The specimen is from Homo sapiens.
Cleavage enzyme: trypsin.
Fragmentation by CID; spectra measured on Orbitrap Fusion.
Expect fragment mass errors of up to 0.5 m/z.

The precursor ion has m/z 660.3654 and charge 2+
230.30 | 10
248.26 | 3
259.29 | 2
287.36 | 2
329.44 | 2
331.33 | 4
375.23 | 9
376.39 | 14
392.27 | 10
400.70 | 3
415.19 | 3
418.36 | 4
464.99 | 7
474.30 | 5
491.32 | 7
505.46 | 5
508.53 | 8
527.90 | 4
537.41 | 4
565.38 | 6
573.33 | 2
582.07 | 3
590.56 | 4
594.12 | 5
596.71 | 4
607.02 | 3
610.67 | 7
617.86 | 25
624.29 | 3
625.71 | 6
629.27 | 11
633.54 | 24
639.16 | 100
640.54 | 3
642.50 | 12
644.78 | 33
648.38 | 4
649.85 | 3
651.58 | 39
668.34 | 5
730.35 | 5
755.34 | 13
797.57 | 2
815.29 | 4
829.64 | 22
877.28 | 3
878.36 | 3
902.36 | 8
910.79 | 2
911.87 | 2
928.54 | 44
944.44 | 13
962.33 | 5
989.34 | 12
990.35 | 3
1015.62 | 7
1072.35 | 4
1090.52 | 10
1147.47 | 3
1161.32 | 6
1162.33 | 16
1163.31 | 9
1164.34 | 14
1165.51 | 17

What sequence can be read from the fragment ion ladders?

Charge 2+ and m/z 660.3654 put the neutral mass of the precursor at 1318.716 Da.

y ladder, starting at 19.018 for water plus a proton, read from the C-terminus:
y1 376.39: +357.37 = K(+229.16)
y3 668.34: +291.95 = possibly E + Y (order not shown)
y4 755.34: +87.00 = S
y5 902.36: +147.02 = F
y6 989.34: +86.98 = S
Last y -> MH+ (whole peptide): 330.38 = T with the terminal +229.16

b series | from N-terminus | start H+ (1.007):
b1 331.33: +330.32 = T with the terminal +229.16
b2 418.36: +87.03 = S
b3 565.38: +147.02 = F
b5 815.29: +249.91 = possibly H + L/I, or S + Y (order not shown)
b6 944.44: +129.15 = E
The last b ion falls 357.27 short of MH+ minus water, which corresponds to K(+229.16)

Joining the ladders at b 815.29 and y 668.34: 162.90 = Y

The peptide in the match is [+229.1629]-TSFSYEK[+229.1629], at 1318.717 Da by calculation.

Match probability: 99%
Labelled peaks: b1 (331.33); y1 (376.39); b2 (418.36); a3 (537.41); b3 (565.38); a4 (624.29); parent-H2O++ (651.58); y3 (668.34); y4 (755.34); b5 (815.29); y5 (902.36); b6 (944.44); y6 (989.34); y6 M+1 (990.35)